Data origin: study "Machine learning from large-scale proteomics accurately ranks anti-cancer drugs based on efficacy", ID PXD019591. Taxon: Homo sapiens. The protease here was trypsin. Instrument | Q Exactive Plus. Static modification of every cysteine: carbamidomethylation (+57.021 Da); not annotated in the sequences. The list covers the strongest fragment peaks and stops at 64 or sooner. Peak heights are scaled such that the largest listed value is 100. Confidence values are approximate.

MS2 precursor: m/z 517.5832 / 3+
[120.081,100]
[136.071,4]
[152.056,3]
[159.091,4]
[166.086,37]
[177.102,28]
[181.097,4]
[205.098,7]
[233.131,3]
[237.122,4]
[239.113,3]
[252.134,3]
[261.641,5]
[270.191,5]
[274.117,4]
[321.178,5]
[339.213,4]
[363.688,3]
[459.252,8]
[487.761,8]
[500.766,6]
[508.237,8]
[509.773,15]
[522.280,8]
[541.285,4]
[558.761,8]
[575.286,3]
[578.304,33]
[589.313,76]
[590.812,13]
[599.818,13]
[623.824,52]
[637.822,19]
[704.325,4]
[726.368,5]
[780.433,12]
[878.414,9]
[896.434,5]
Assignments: 166.086 [y1 +F], 237.122 [y2 +A], 270.191 [b2 +RL], 878.414 [b7], 508.237 [b8(2+) +H], 558.761 [b9(2+) +T], 339.213 [b3-H3PO4], 780.433 [b7-H3PO4], 459.252 [b8-H3PO4(2+)], 509.773 [b9-H3PO4(2+)], 239.113 [int. HT], 120.081 [imm F]
Interpretation: RLS(ph)EQLAHTPTAF, very strong, 99%
Chemical formula: C65H104N19O23P; Theoretical neutral mass: 1549.7290 Da; Explained intensity: 40%; Bond coverage: 6 of 12; Organism: Homo sapiens; Neutral mass: 1549.728 Da; Peptide ends: one end was not made by the enzyme